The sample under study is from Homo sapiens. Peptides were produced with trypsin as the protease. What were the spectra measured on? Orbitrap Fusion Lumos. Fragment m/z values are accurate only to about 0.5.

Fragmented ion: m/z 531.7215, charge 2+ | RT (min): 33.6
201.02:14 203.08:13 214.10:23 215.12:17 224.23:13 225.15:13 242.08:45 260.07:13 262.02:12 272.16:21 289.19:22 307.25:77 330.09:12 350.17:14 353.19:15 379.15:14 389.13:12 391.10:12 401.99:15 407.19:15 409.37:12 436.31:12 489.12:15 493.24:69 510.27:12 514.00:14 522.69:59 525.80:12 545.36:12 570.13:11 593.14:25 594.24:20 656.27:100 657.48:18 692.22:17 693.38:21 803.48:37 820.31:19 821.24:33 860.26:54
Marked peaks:
y2 +C[Carbamidomethyl]K 307.25
y3 +W 493.24
y4 +Y 656.27
y5 +F 803.48
y6 +G 860.26
b2 +DS 203.08
b3 +G 260.07
b4 +F 407.19
b5 +Y 570.13
y2-H2O 289.19
b3-H2O 242.08
b4-H2O 389.13
precursor-H2O++ 522.69
Possible sequences:
1) DSGFYWC[Carbamidomethyl]K, 0.99
Modified residues: carbamidomethylation on C7 | Chemical formula: C49H63N11O14S | Calculated monoisotopic mass: 1061.4277 Da | Mass error: +0.7 ppm | Explained intensity: 55% | Cleavages seen: 5 of 7 | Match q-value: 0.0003 | Protein: Fc receptor-like protein 5 (FCRL5, Q96RD9) | Species: Homo sapiens | Neutral mass: 1061.428 Da | Order not shown by the fragments: D1-S2, C7-K8